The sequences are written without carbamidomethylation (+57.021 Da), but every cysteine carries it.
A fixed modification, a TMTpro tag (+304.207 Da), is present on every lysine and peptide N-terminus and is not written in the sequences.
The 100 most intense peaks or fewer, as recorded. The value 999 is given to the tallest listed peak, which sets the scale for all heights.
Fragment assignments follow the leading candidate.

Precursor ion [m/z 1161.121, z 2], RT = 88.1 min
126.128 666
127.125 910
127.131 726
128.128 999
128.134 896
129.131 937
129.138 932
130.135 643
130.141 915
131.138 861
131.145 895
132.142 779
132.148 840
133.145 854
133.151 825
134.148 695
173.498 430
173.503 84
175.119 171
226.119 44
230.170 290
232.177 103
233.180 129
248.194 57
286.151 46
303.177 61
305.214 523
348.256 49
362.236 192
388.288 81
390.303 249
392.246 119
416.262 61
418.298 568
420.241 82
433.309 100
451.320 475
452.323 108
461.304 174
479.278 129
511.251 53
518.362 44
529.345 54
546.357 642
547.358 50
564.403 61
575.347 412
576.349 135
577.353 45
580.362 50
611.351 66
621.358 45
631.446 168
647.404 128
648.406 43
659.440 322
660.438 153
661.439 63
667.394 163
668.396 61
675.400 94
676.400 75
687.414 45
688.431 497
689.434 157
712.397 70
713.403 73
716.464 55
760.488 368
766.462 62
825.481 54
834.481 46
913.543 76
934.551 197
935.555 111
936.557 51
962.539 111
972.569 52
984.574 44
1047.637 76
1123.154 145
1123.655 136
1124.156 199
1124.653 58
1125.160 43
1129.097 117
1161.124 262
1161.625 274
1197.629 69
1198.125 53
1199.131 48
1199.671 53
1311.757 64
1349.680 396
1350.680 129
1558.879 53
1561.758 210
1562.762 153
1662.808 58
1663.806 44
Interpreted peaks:
175.119 y1
303.177 y2
416.262 y3
529.345 y4
687.414 y6
834.481 y7
962.539 y8
1349.680 y12
1561.758 y14
1662.808 y15
418.298 b1
546.357 b2
659.440 b3
760.488 b4
972.569 b6
286.151 y2-NH3
390.303 a1
518.362 a2
631.446 a3
1161.124 precursor²⁺
305.214 tag ion
126.128 tag reporter
127.125 tag reporter
127.131 tag reporter
128.128 tag reporter
128.134 tag reporter
129.131 tag reporter
129.138 tag reporter
130.135 tag reporter
130.141 tag reporter
131.138 tag reporter
131.145 tag reporter
132.142 tag reporter
132.148 tag reporter
133.145 tag reporter
133.151 tag reporter
134.148 tag reporter
547.358 b2 isotope
660.438 b3 isotope
661.439 b3 2nd isotope
1161.625 precursor²⁺ isotope
1350.680 y12 isotope
1562.762 y14 isotope
1663.806 y15 isotope
ID: LQITPDSNGEQFSALIQR (0.99)
Modified residues: only the fixed ones
Monoisotopic mass: 2320.2348 Da
Matched intensity: 74%
Cleavages seen: 12 of 17
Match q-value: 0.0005
Source protein: HECT-type E3 ubiquitin transferase (Nedd4l, A0A0G2JUY1)
Protein's organism: Rattus norvegicus
Observed mass: 2320.227 Da
Order taken from the database: P5-D6, S7-E10, S13-A14

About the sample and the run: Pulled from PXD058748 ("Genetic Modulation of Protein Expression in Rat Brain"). The origin of the sample is Rattus norvegicus. Sample details: material: whole brain. The proteins were cleaved with trypsin. Spectra were recorded on Orbitrap Fusion using HCD fragmentation.